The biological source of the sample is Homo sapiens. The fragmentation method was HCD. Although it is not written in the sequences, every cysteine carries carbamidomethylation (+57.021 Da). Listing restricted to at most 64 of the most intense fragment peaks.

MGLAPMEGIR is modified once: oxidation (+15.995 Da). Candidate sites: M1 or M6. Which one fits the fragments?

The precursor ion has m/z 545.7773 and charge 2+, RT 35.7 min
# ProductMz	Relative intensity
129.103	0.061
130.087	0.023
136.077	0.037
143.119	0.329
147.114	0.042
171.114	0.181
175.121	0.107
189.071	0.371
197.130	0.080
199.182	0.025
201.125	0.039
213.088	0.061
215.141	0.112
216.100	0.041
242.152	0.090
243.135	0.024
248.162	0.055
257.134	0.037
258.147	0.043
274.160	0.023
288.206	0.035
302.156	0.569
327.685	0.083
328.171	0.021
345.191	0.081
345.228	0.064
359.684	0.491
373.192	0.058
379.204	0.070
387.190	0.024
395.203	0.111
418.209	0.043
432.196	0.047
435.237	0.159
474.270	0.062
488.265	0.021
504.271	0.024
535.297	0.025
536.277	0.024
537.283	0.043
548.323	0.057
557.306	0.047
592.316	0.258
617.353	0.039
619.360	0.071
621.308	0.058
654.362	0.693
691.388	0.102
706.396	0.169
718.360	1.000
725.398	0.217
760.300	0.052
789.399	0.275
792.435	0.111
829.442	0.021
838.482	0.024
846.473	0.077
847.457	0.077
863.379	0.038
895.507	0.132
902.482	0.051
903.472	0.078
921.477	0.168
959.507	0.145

Looking at b3 at 302.156, y6^2+ at 359.684 and y6 at 718.360, the match is with M6, not with M1. MGLAPM[Oxidation]EGIR, with M6 as the site.

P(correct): 99%
Fragment annotation:
- 175.12: y1
- 288.21: y2
- 345.23: y3
- 474.27: y4
- 621.31: y5
- 718.36: y6
- 359.68: y6^2+
- 789.40: y7
- 395.20: y7^2+
- 902.48: y8
- 959.51: y9
- 189.07: b2
- 302.16: b3
- 373.19: b4
- 557.31: y5-64
- 654.36: y6-64
- 327.69: y6-64^2+
- 725.40: y7-64
- 838.48: y8-64
- 895.51: y9-64
- 274.16: a3
- 143.12: internal-GL-28
- 171.11: internal-GL
- 242.15: internal-GLA